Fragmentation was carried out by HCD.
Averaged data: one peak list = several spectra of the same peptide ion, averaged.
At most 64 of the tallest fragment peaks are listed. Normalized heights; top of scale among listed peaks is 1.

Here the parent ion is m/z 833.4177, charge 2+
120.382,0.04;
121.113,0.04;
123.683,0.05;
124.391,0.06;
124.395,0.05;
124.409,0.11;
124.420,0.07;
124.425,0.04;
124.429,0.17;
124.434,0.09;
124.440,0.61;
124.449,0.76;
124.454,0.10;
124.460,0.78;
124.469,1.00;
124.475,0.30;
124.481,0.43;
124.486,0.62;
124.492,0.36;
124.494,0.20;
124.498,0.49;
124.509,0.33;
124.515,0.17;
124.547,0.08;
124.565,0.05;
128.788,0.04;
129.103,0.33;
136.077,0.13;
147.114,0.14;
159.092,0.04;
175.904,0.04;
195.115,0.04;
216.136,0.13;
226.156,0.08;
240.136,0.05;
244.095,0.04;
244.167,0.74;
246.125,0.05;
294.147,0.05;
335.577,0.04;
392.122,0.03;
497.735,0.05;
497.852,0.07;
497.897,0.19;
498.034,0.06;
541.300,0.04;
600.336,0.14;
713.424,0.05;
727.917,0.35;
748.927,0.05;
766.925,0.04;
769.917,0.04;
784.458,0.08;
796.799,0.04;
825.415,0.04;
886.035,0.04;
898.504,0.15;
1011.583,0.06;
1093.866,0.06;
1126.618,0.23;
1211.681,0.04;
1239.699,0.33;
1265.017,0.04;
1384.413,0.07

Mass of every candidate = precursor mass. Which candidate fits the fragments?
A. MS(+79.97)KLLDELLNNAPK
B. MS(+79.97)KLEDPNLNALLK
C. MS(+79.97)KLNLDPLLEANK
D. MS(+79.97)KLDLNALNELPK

Final answer: D, MS(+79.97)KLDLNALNELPK.

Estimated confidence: very strong, 99%
Matched peaks:
y_2: 244.167
y_11: 1239.699
y_1-H2O: 129.103
y_10: 1126.618
y_8: 898.504
y_1: 147.114
y_5: 600.336
y_2-H2O: 226.156
y_7: 784.458
y_9: 1011.583
y_6: 713.424